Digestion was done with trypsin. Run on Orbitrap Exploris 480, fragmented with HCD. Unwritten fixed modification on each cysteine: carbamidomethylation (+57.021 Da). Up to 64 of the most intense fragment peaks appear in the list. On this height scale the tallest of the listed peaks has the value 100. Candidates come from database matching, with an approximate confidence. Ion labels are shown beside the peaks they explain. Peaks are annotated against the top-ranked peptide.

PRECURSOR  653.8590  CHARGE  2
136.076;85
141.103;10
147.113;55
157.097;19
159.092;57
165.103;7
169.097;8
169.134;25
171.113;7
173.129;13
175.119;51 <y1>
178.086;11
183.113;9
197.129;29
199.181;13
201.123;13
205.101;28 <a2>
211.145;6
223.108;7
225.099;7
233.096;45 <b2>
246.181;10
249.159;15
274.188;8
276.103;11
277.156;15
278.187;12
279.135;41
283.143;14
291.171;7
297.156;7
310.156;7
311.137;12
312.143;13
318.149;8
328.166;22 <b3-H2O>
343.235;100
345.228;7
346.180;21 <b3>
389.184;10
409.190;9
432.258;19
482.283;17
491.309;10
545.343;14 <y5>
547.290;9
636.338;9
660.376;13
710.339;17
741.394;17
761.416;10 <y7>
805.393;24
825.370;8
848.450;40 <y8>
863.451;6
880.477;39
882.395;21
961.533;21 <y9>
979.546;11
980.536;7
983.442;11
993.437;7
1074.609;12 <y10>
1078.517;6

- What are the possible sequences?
  TMLISTN[+0.9840]GSIIR (very strong, 99%)

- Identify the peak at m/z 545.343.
  The signal at m/z 545.343 is annotated y5: the last 5 residues (GSIIR), charge 1+.

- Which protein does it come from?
  WD40 protein (692918, Q2F5U4), residues 209 to 220.

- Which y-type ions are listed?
  y1, y5, y7, y8, y9 and y10.